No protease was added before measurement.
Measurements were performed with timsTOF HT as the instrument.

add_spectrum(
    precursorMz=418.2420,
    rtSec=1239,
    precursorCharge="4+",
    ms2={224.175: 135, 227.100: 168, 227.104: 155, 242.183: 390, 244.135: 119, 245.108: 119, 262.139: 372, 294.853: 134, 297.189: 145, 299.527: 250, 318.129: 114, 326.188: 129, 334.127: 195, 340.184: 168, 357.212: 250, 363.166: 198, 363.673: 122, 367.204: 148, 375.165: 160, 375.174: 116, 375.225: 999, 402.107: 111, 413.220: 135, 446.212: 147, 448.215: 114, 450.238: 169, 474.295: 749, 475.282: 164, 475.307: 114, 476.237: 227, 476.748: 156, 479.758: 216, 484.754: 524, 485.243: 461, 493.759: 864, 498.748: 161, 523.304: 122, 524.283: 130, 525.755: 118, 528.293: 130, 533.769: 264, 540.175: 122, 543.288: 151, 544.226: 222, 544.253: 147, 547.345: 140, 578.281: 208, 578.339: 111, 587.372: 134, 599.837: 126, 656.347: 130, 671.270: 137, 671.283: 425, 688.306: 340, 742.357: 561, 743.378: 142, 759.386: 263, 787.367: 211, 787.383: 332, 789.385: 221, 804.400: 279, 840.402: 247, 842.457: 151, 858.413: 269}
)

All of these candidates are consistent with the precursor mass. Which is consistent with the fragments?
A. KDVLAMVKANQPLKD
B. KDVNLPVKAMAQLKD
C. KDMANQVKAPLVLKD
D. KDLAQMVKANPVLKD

Answer: C
Count of matched b and y ions: 3 for A, 2 for B, 9 for C and 5 for D.

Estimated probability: 90%
Ion assignments: b2-NH3 227.104 | y2 262.139 | y3-H2O 357.212 | b3 375.174 | y3 375.225 | b4 446.212 | y4 474.295 | b9-H2O^2 484.754 | b9-NH3^2 485.243 | b9^2 493.759 | b10-NH3^2 533.769 | y10-NH3^2 547.345 | y5 587.372 | b6-NH3 671.283 | b6 688.306 | a7 759.386 | b7 787.383